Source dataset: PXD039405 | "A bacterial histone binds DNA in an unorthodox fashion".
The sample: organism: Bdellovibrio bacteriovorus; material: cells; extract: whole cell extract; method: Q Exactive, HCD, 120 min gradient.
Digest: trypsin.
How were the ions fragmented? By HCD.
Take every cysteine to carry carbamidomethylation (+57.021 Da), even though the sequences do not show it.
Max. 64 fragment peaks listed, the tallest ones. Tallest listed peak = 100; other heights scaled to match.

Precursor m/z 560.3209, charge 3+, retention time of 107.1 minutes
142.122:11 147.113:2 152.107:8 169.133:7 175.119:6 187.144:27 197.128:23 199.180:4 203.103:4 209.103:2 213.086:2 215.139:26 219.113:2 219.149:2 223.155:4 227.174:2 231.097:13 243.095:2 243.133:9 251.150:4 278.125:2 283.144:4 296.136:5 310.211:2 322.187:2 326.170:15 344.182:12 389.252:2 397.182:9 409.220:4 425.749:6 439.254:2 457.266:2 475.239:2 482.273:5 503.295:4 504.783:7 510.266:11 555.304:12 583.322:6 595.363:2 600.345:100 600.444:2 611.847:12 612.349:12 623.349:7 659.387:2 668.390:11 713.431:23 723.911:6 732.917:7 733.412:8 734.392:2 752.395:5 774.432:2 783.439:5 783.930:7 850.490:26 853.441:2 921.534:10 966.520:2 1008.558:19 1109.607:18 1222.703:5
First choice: LTELLTSAHIPNLTR, high
Molecular formula: C74H127N21O23
Error: -0.3 ppm
Intensity explained: 85%
Measured neutral mass: 1677.941 Da
Stretches of unproven order: L13-T14
Peak labels: y5 600.345, a2 187.144, b2 215.139, y7 850.490, y6 713.431, b2-H2O 197.128, y9 1008.558, y10 1109.607, b3-H2O 326.170, int(TE) 231.097, y11(2+) 13C 612.349, y10(2+) 555.304, b3 344.182, y11(2+) 611.847, y12(2+) 668.390, y8 921.534, int(EL) 243.133, int(TSAH) 397.182, y13(2+) 13C 733.412, y13(2+) 732.917, y9(2+) 504.783, y13-H2O(2+) 723.911, y7(2+) 425.749, y1 175.119, y5-NH3 583.322, y14(2+) 783.439, y11 1222.703, int(SAH) 296.136, int(TE-CO) 203.103, y4 503.295, int(HI) 251.150, int(SAHI) 409.220, int(LL-CO) 199.180, int(HI-CO) 223.155, b9 966.520, b4 457.266, y14-H2O(2+) 774.432, y3 389.252, int(AHI) 322.187, int(TE-H2O) 213.086, int(AH) 209.103, int(LL) 227.174, y12-H2O(2+) 659.387, b4-H2O 439.254, int(SAH-H2O) 278.125